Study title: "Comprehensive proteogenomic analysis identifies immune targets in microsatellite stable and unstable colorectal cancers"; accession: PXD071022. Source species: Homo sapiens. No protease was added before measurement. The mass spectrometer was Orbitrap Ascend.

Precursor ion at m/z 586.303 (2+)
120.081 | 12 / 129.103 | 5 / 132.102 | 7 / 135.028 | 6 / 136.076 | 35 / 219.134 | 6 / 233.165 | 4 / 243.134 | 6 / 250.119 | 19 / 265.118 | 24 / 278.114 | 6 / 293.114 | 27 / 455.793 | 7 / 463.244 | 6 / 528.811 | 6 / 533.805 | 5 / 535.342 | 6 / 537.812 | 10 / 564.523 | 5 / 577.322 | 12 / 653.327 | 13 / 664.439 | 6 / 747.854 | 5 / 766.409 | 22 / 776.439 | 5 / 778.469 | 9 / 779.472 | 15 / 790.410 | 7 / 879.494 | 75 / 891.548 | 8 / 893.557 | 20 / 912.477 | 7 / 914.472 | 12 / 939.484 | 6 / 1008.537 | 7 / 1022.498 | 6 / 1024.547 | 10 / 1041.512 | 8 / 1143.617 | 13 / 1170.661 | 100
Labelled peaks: 132.102 y_1+; 136.076 Y immonium; 219.134 y_2+; 243.134 int(EI); 265.118 a_2+; 293.114 b_2+; 653.327 y_5+; 766.409 y_6+; 790.410 b_6+; 879.494 y_7+; 1008.537 y_8+; 1022.498 b_8-H2O+
First choice: YEIIRDYSL (confident, 99%)
Theoretical neutral mass: 1170.5921 Da; Bonds covered: 7 of 8; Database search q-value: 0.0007; Order not fixed by the main ion series: R5-D6